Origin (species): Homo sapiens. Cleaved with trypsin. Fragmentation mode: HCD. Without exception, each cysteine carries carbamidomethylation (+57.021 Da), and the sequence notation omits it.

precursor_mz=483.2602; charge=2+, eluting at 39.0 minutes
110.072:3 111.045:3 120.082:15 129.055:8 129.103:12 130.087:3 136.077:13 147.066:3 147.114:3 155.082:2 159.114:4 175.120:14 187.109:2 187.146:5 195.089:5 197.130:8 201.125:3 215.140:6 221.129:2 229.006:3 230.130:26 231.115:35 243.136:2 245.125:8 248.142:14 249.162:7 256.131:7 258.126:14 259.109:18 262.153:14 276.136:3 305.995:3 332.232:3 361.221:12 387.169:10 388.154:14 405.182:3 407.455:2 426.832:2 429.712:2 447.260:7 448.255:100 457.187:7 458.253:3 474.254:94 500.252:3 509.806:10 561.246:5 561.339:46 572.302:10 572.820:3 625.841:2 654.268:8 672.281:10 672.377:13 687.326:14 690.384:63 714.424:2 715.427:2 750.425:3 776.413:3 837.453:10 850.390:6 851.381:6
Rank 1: QFEISVSR
Match confidence: 99%
Formula: C42H68N12O14
Calculated monoisotopic mass: 964.4978 Da
Mass error: +8.3 ppm
Share of listed intensity explained: 65%
Cleavages seen: 7 of 7
Protein: Synaptotagmin-16 (SYT16, Q17RD7)
Residues: 197-204
Organism: Homo sapiens
Neutral mass: 964.506 Da
Stretches of unproven order: none
Peak identities:
m/z 448.255: y(4)
m/z 474.254: precursor-H2O 2+
m/z 690.384: y(6)
m/z 561.339: y(5)
m/z 259.109: b(2)-NH3
m/z 120.082: immonium F
m/z 175.120: y(1)
m/z 258.126: b(2)-H2O
m/z 262.153: y(2)
m/z 248.142: a(2)
m/z 388.154: b(3)-NH3
m/z 672.377: y(6)-H2O
m/z 361.221: y(3)
m/z 387.169: b(3)-H2O
m/z 837.453: y(7)
m/z 245.125: y(2)-NH3
m/z 215.140: int(EI-CO)
m/z 159.114: int(SV-CO)
m/z 500.252: b(4)-H2O
m/z 405.182: b(3)
m/z 201.125: int(IS)
m/z 276.136: b(2)
m/z 243.136: int(EI)
m/z 187.109: int(SV)
Further peaks fit a co-eluting peptide: LYDNPWR (2+), giving y(3) 458.253, y(4) 572.302, y(5) 687.326, y(6) 850.390